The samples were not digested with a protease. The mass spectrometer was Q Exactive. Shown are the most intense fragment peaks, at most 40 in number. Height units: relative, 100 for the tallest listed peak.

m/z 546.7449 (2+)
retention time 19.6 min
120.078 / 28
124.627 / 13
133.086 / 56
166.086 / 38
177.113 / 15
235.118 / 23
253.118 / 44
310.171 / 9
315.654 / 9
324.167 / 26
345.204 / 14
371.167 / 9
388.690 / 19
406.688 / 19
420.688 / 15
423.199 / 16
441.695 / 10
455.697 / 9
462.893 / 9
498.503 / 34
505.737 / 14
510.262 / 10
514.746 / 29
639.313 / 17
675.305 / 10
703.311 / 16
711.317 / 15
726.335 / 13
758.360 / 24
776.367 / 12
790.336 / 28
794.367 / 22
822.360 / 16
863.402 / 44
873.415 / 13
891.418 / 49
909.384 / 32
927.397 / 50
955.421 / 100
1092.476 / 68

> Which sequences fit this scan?
- HPKSNM[Oxidation]ESF: firm

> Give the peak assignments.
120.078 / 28 immonium F
124.627 / 13 unassigned
133.086 / 56 unassigned
166.086 / 38 y1
177.113 / 15 unassigned
235.118 / 23 b2
253.118 / 44 y2
310.171 / 9 unassigned
315.654 / 9 unassigned
324.167 / 26 unassigned
345.204 / 14 b3-H2O
371.167 / 9 unassigned
388.690 / 19 unassigned
406.688 / 19 unassigned
420.688 / 15 b7++
423.199 / 16 unassigned
441.695 / 10 unassigned
455.697 / 9 unassigned
462.893 / 9 unassigned
498.503 / 34 unassigned
505.737 / 14 unassigned
510.262 / 10 unassigned
514.746 / 29 prec-CH4SO++
639.313 / 17 unassigned
675.305 / 10 unassigned
703.311 / 16 internal-PKSNM[Oxidation]E
711.317 / 15 b6
726.335 / 13 unassigned
758.360 / 24 unassigned
776.367 / 12 b7-CH4SO
790.336 / 28 unassigned
794.367 / 22 y7-CH4SO
822.360 / 16 b7-H2O
863.402 / 44 b8-CH4SO
873.415 / 13 unassigned
891.418 / 49 y8-CH4SO
909.384 / 32 b8-H2O
927.397 / 50 b8
955.421 / 100 y8
1092.476 / 68 prec

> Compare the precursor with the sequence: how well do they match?
Theory gives m/z 546.7426; the error is then +4.3 ppm.

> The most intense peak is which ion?
m/z 955.421 is labelled y8, which refers to the last 8 residues (PKSNMESF), charge 1+.

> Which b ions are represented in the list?
b2, b6, b7 and b8.

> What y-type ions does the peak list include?
y1, y2 and y8.